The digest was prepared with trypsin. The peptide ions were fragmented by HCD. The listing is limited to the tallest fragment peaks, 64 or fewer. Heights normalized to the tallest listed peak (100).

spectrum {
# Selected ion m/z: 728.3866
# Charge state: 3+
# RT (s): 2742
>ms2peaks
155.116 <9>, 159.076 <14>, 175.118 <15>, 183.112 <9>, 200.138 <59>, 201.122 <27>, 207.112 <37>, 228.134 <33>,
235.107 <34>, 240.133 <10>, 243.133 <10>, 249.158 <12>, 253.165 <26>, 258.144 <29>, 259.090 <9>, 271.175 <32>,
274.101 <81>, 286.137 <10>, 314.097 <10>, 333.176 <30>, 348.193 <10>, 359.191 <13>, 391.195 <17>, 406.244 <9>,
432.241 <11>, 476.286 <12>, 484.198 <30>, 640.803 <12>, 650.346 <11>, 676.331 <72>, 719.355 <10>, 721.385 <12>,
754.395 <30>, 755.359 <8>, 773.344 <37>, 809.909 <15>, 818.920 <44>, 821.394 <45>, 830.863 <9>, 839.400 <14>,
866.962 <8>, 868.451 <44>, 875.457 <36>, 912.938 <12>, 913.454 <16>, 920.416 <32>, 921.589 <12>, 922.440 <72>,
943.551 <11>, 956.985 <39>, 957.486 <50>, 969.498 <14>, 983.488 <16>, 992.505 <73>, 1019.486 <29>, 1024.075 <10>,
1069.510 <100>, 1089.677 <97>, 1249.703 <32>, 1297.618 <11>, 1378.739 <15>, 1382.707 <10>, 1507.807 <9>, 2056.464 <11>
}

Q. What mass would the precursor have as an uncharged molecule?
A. In daltons, 2182.138, from (m/z − 1.00728) × 3.

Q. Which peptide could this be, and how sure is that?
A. AKAYLEEEC[Carbamidomethyl]PATLRKYLK (confident)

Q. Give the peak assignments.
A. 1089.677 y9, 992.505 y16^2, 200.138 b2, 957.486 y15^2+i, 818.920 y13^2, 956.985 y15^2, 875.457 y14^2, 1249.703 y10, 271.175 b3, 754.395 y12^2, 253.165 b3-H2O, 1378.739 y11, 809.909 y13-H2O^2, 476.286 internal-KAYL, 921.589 y7, 348.193 internal-AYL, 183.112 b2-NH3, 1507.807 y12, 866.962 y14-NH3^2